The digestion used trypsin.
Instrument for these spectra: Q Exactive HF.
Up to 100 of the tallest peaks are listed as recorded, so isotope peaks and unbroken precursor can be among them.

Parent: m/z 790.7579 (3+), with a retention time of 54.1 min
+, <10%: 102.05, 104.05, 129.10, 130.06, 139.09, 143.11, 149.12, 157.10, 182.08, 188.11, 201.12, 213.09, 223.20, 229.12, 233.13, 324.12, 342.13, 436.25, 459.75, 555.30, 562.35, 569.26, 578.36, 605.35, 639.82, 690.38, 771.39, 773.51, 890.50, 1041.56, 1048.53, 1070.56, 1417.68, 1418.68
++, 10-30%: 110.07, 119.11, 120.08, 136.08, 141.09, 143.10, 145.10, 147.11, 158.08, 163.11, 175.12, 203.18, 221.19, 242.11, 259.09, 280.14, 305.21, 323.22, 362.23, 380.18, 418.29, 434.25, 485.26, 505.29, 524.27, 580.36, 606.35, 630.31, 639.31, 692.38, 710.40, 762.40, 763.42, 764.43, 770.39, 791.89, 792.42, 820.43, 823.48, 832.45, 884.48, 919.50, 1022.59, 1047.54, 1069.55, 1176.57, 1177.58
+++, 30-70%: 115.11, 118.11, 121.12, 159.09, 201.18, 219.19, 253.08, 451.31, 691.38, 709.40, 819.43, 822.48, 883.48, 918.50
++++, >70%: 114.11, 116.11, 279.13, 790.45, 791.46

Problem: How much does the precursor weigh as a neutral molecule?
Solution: It comes to 2369.252 Da, via (m/z − 1.00728) × 3.

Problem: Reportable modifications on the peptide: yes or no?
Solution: Reportable modification: yes; an iTRAQ 8-plex tag on the N-terminus and an iTRAQ 8-plex tag on K16.

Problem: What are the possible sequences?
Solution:
1. [+304.2054]-EAWAGVEETASLIEEK[+304.2054] (0.99)

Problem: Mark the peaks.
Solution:
- 114.11: tag reporter
- 116.11: tag reporter
- 115.11: tag reporter
- 451.31: y1
- 118.11: tag reporter
- 918.50: b6
- 121.12: tag reporter
- 822.48: y4
- 819.43: b5
- 691.38: b3
- 709.40: y3
- 159.09: immonium W
- 580.36: y2
- 762.40: b4
- 119.11: tag reporter
- 1047.54: b7
- 919.50: b6 isotope
- 434.25: b1
- 820.43: b5 isotope
- 505.29: b2
- 485.26: internal LIEE
- 1176.57: b8
- 710.40: y3 isotope
- 1022.59: y6
- 692.38: b3 isotope
- 823.48: y4 isotope
- 1177.58: b8 isotope
- 1417.68: b11-H2O
- 102.05: immonium E
- 1418.68: b11-H2O isotope
- 562.35: y2-H2O
- 890.50: a6

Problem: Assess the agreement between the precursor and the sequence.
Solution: The error is -2.4 ppm relative to the theoretical m/z of 790.7598.

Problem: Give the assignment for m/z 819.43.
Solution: Ion b5 is the peak at m/z 819.43: the first 5 residues (EAWAG), charge 1+.

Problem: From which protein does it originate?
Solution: Protein FAM114A2 (C7M84_014261, A0A423STX7), residues 483 to 498; number of other genes with the same peptide: 1.